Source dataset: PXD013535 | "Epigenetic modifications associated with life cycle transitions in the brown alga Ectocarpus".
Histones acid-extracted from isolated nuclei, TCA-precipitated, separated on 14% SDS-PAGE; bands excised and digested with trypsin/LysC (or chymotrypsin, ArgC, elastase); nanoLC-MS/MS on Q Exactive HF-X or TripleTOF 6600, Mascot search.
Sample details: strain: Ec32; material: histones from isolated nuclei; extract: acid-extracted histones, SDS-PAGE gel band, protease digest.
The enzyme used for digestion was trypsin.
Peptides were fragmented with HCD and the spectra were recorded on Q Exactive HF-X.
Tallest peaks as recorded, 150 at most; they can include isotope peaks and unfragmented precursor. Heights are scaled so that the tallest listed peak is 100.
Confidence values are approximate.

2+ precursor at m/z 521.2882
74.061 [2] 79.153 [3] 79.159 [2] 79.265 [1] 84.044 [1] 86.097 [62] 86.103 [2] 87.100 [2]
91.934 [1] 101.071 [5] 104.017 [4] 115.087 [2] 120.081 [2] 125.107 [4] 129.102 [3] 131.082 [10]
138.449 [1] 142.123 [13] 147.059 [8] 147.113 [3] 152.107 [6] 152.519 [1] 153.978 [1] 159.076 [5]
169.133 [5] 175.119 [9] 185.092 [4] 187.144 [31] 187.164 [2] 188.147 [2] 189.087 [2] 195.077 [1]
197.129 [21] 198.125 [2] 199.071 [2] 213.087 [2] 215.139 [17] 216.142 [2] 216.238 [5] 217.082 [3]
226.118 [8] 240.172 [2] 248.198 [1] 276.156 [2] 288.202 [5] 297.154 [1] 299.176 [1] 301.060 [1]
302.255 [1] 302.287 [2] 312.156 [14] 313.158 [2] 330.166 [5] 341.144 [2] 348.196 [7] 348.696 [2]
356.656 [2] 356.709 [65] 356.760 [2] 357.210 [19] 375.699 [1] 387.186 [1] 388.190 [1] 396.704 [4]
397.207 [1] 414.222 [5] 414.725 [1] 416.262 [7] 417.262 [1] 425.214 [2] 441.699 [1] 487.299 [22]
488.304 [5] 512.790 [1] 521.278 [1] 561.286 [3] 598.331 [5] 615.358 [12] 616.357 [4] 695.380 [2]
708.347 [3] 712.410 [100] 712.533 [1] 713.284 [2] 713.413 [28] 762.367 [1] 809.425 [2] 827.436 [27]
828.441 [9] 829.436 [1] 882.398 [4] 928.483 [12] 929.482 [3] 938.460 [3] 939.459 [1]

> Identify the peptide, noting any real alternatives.
  LTDPQAQIR, probability 99%

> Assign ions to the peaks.
712.410 is y6, 356.709 is y6++, 86.097 is imm L/I, 187.144 is a2, 713.413 is y6 13C, 827.436 is y7, 487.299 is y4, 197.129 is b2-H2O, 357.210 is y6++ 13C, 215.139 is b2, 312.156 is b3-H2O, 615.358 is y5, 928.483 is y8, 828.441 is y7 13C, 175.119 is y1, 226.118 is internal PQ, 348.196 is y6-NH3++, 416.262 is y3, 414.222 is y7++, 330.166 is b3, 488.304 is y4 13C, 101.071 is imm Q, 598.331 is y5-NH3, 288.202 is y2, 616.357 is y5 13C, 185.092 is internal DP-CO, 217.082 is internal TD, 929.482 is y8 13C, 188.147 is a2 13C, 213.087 is internal DP, 189.087 is internal TD-CO, 313.158 is b3-H2O 13C, 87.100 is imm L/I 13C, 216.142 is b2 13C, 425.214 is internal PQAQ, 198.125 is internal PQ-CO, 341.144 is internal DPQ, 199.071 is internal TD-H2O, 348.696 is y6-NH3++ 13C, 809.425 is y7-H2O, 695.380 is y6-NH3, 74.061 is imm T, 414.725 is y7++ 13C, 297.154 is internal PQA, 417.262 is y3 13C, 84.044 is imm Q-NH3

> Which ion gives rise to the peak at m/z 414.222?
m/z 414.222 represents y7++, namely the last 7 residues (DPQAQIR), charge 2+.

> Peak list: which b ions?
b2 and b3.

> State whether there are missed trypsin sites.
It has none.